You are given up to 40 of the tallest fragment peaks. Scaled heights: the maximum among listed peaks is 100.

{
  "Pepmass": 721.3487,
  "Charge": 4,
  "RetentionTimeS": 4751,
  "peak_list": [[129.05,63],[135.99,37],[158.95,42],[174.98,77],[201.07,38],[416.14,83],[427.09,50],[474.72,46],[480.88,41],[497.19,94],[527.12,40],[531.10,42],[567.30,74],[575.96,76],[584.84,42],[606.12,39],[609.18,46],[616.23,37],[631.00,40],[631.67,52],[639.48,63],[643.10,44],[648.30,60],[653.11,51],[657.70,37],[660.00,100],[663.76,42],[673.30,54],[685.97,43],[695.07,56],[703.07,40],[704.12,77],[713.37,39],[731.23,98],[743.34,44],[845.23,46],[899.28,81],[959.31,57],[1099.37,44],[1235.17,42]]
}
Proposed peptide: no peptide assigned

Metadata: Sample: Homo sapiens. Sample details: run type: fraction series; material: subcutaneous adipose tissue; fraction: gel slice 1. The digesting enzyme was trypsin. The mass spectrometer used for acquisition was Orbitrap Fusion Lumos. Fragment masses are of low resolution, good to about 0.5 m/z.